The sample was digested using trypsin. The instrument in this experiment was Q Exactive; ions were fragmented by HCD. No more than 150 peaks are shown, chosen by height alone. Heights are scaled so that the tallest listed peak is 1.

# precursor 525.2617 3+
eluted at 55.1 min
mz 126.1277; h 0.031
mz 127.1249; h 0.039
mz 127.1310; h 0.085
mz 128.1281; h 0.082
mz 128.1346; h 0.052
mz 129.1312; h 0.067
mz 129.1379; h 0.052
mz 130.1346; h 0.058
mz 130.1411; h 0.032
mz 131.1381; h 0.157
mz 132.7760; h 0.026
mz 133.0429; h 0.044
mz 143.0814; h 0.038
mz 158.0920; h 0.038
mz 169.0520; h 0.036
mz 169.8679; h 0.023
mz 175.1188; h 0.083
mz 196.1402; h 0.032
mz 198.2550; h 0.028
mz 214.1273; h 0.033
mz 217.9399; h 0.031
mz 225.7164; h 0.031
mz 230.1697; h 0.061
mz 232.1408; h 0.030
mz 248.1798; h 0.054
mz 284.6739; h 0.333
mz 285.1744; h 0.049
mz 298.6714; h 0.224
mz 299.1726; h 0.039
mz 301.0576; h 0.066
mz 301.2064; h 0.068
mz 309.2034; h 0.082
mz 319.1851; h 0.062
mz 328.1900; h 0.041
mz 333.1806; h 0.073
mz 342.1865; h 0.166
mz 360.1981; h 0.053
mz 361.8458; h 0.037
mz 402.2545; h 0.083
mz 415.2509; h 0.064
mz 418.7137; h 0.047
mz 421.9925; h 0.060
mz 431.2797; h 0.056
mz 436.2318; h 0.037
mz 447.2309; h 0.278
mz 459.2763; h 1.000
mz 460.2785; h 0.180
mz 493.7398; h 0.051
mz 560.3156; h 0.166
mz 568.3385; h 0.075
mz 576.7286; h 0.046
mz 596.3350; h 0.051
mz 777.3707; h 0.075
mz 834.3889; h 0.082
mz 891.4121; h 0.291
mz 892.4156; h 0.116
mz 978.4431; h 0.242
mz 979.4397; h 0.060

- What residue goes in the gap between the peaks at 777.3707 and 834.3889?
  The residue mass of glycine (G) is 57.0215, which matches the gap of 57.0182.

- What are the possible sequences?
  (+229.16)-ATGHSGGGC(+57.02)ISQGR [99%]

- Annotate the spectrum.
    175.1188 y_1
  232.1408 y_2
  360.1981 y_3
  447.2309 y_4
  560.3156 y_5
  777.3707 y_7
  834.3889 y_8
  891.4121 y_9
  978.4431 y_10
  301.2064 b_1
  402.2545 b_2
  459.2763 b_3
  596.3350 b_4
  298.6714 b_4^2+
  342.1865 b_5^2+
  158.0920 y_1-NH3
  333.1806 b_5-H2O^2+
  418.7137 b_8-H2O^2+
  431.2797 a_3
  568.3385 a_4
  133.0429 C(cam) immonium
  230.1697 tag ion
  126.1277 reporter
  127.1249 reporter
  127.1310 reporter
  128.1281 reporter
  128.1346 reporter
  129.1312 reporter
  129.1379 reporter
  130.1346 reporter
  130.1411 reporter
  131.1381 reporter
  299.1726 b_4^2+ iso1
  460.2785 b_3 iso1
  892.4156 y_9 iso1
  979.4397 y_10 iso1

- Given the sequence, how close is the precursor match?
  Calc. m/z 525.2616, error +0.2 ppm.

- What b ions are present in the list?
  b1, b2, b3, b4 and b5.

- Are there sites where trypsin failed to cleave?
  Missed cleavages: none.